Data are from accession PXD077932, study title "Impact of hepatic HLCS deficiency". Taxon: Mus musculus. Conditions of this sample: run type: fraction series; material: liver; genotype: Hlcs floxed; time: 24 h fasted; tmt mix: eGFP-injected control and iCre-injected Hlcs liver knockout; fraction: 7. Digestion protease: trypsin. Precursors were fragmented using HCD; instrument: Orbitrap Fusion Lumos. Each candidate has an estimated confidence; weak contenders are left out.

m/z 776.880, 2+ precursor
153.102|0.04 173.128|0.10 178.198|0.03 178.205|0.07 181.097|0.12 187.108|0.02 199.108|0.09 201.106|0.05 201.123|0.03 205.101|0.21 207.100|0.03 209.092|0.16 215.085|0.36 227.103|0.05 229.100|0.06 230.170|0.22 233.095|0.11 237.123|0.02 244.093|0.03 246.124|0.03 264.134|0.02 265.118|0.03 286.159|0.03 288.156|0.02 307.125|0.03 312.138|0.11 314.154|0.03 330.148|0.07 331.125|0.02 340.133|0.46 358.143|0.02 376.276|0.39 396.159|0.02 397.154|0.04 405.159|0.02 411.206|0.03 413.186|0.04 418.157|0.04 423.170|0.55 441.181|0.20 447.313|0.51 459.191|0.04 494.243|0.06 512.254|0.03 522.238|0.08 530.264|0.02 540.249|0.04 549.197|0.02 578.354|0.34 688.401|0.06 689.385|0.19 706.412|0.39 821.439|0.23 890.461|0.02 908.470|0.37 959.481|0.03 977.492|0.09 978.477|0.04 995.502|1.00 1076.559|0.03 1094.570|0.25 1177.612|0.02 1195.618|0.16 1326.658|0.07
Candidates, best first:
#1 EPMTVSSDQMAK[TMT6plex] (confidence 0.99)
Elemental formula: C61[13C]4H110N15[15N]O23S2
Calculated mass: 1551.7476 Da
Explained intensity: 81%
Bonds covered: 10 of 11
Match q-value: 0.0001
From protein: Carbonic anhydrase 3 (Ca3, P16015)
Species: Mus musculus
Neutral mass: 1551.745 Da
Peak identities:
153.102|0.04[?] 173.128|0.10[int(TV-28)] 178.198|0.03[?] 178.205|0.07[?] 181.097|0.12[?] 187.108|0.02[int(VS)] 199.108|0.09[a2] 201.106|0.05[int(PM-28)] 201.123|0.03[int(TV)] 205.101|0.21[int(MT-28)] 207.100|0.03[?] 209.092|0.16[b2-18] 215.085|0.36[int(MT-18)] 227.103|0.05[b2] 229.100|0.06[int(PM)] 230.170|0.22[cleaved tag] 233.095|0.11[int(MT)] 237.123|0.02[?] 244.093|0.03[int(DQ)] 246.124|0.03[?] 264.134|0.02[?] 265.118|0.03[?] 286.159|0.03[?] 288.156|0.02[int(TVS)] 307.125|0.03[?] 312.138|0.11[?] 314.154|0.03[?] 330.148|0.07[a3] 331.125|0.02[int(SDQ)] 340.133|0.46[b3-18] 358.143|0.02[b3] 376.276|0.39[y1] 396.159|0.02[?] 397.154|0.04[?] 405.159|0.02[?] 411.206|0.03[?] 413.186|0.04[?] 418.157|0.04[int(SSDQ)] 423.170|0.55[?] 441.181|0.20[b4-18] 447.313|0.51[y2] 459.191|0.04[b4] 494.243|0.06[?] 512.254|0.03[?] 522.238|0.08[?] 530.264|0.02[?] 540.249|0.04[b5-18] 549.197|0.02[?] 578.354|0.34[y3] 688.401|0.06[y4-18] 689.385|0.19[y4-17] 706.412|0.39[y4] 821.439|0.23[y5] 890.461|0.02[y6-18] 908.470|0.37[y6] 959.481|0.03[?] 977.492|0.09[y7-18] 978.477|0.04[y7-17] 995.502|1.00[y7] 1076.559|0.03[y8-18] 1094.570|0.25[y8] 1177.612|0.02[y9-18] 1195.618|0.16[y9] 1326.658|0.07[y10]